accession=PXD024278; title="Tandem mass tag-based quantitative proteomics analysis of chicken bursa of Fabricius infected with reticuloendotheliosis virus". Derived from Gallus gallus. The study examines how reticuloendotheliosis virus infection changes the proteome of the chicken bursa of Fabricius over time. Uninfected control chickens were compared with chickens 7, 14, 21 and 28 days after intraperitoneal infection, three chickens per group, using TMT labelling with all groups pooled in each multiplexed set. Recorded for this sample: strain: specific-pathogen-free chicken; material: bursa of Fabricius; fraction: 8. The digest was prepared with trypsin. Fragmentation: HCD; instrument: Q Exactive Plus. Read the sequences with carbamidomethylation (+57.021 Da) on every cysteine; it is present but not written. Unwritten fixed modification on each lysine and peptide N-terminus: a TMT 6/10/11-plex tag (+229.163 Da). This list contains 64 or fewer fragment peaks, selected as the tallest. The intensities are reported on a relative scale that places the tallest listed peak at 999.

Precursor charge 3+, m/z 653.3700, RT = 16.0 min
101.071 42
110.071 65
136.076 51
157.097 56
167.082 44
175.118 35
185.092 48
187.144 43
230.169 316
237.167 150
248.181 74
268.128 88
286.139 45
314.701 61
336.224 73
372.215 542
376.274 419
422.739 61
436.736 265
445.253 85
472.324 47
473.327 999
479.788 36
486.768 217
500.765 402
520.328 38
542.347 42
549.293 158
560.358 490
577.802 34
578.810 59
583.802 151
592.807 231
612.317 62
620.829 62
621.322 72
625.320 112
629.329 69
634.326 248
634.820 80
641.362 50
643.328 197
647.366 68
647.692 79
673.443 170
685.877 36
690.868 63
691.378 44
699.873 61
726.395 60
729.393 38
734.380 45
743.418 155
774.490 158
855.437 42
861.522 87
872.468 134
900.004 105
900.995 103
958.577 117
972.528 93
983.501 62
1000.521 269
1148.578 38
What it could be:
1) RLEDEQPSTLSPK, 0.99
Modifications: only the fixed ones | Precursor mass error: -0.2 ppm | Intensity explained: 80% | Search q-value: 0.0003 | Source protein: Calcium-activated potassium channel subunit alpha-1 (KCNMA1, Q8AYS8) | Protein positions: 656-668
Fragment matches:
m/z 376.274: y1
m/z 473.327: y2
m/z 237.167: y2++
m/z 560.358: y3
m/z 673.443: y4
m/z 774.490: y5
m/z 861.522: y6
m/z 958.577: y7
m/z 479.788: y7++
m/z 314.701: b3++
m/z 743.418: b4
m/z 372.215: b4++
m/z 872.468: b5
m/z 436.736: b5++
m/z 1000.521: b6
m/z 500.765: b6++
m/z 549.293: b7++
m/z 592.807: b8++
m/z 643.328: b9++
m/z 699.873: b10++
m/z 542.347: y3-H2O
m/z 726.395: b4-NH3
m/z 855.437: b5-NH3
m/z 983.501: b6-NH3
m/z 583.802: b8-H2O++
m/z 634.326: b9-H2O++
m/z 634.820: b9-NH3++
m/z 690.868: b10-H2O++
m/z 734.380: b11-H2O++
m/z 972.528: a6
m/z 647.366: p-H2O+++
m/z 647.692: p-NH3+++
m/z 157.097: int PS-CO
m/z 167.082: int PS-H2O
m/z 185.092: int PS
m/z 268.128: int PST-H2O
m/z 286.139: int PST
m/z 101.071: Imm-Q
m/z 230.169: intact tag